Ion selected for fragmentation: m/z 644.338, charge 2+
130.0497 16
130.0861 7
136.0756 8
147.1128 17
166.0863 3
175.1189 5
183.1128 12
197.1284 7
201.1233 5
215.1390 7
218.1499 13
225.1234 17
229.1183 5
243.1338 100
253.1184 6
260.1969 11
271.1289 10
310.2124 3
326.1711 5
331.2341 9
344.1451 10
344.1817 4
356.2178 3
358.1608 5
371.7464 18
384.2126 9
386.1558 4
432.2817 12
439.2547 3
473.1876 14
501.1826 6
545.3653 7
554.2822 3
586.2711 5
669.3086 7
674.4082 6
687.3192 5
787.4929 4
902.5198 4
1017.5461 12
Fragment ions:
  147.11 y1 +K
  218.15 y2 +A
  331.23 y3 +L
  432.28 y4 +T
  545.37 y5 +L
  674.41 y6 +E
  787.49 y7 +L
  902.52 y8 +D
  1017.55 y9 +D
  271.13 b2 +(+42.01)-DI
  386.16 b3 +D
  501.18 b4 +D
  130.09 y1-NH3
  201.12 y2-NH3
  253.12 b2-H2O
  130.05 a1
  243.13 a2
  358.16 a3
  473.19 a4
  197.13 int. LT-H2O
  215.14 int. LT
  229.12 int. ID
  326.17 int. ELT-H2O
  344.15 int. IDD
  344.18 int. ELT
  356.22 int. LEL
Proposed peptides: {"(+42.01)-DIDDLELTLAK": "secure, 99%"}
Formula: C56H94N12O22; Calculated monoisotopic mass: 1286.6606 Da; Explained intensity: 73%; Order taken from the database: D1-I2

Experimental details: The sample derives from Homo sapiens. The sample: clinical group: histologically normal; time: fetal; material: heart; extract: SDS-PAGE gel protein fractionation; method: gel fractionation, LTQ Orbitrap Velos; fraction: 07. Proteins were proteolysed with trypsin. Precursors were fragmented using HCD.